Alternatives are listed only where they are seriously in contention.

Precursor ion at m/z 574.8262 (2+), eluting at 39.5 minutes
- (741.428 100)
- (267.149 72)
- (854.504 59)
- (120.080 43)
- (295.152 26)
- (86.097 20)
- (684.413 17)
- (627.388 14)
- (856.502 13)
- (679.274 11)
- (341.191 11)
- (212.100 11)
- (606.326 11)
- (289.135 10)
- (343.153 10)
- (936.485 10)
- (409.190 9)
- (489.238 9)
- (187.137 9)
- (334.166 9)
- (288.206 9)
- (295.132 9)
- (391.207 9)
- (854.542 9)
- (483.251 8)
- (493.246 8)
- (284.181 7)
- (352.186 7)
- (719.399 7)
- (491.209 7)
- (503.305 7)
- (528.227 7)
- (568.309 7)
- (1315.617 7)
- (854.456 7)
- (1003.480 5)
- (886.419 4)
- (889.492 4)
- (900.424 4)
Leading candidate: FFLGGPLELR 99%
Modifications: none
Chemical formula: C56H85N13O13
Matched intensity: 55%
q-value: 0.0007
Residues whose order the peaks leave open: P6-E8, L9-R10
Peak labels:
mz,ion
741.428,y7
267.149,a2
854.504,y8
120.080,immonium F
86.097,immonium L/I
684.413,y6
627.388,y5
288.206,y2

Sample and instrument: This one is from Schistosoma haematobium. The digestion used trypsin. MS instrument: TripleTOF 5600.